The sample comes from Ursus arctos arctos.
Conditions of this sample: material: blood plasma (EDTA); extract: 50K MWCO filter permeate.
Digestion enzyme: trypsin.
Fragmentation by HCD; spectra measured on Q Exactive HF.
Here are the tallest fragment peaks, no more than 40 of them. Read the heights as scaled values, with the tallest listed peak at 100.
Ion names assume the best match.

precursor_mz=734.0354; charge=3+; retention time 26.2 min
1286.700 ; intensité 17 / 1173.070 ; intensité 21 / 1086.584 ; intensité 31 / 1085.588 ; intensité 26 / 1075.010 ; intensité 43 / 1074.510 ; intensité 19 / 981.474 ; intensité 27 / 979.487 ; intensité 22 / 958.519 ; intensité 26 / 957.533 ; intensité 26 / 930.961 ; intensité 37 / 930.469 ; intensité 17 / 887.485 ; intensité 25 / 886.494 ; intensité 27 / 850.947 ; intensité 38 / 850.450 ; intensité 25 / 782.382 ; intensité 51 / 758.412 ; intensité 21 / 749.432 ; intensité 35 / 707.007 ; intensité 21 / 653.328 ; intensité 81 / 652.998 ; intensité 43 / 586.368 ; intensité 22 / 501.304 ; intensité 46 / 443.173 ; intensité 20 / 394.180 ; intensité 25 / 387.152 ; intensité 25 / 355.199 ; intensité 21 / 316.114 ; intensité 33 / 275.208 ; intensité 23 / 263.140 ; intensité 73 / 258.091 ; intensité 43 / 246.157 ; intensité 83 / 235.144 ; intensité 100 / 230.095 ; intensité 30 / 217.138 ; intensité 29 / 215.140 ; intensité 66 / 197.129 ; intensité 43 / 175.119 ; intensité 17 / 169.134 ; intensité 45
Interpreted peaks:
mz,ion
175.119,y1
246.157,y2
586.368,y5
749.432,y6
886.494,y7
957.533,y8
1086.584,y9
1286.700,y11
758.412,y13²⁺
850.947,y15²⁺
930.961,y16²⁺
979.487,y17²⁺
653.328,y17³⁺
215.140,a2
443.173,int PC[Carbamidomethyl]GQ
Best hit: ELPC[Carbamidomethyl]GQTQTVQ[Deamidated]AHYILNAR [0.50] / ELPC[Carbamidomethyl]GQTQ[Deamidated]TVQAHYILNAR [0.35] / ELPC[Carbamidomethyl]GQ[Deamidated]TQTVQAHYILNAR [0.05]
Precursor neutral mass: 2199.084 Da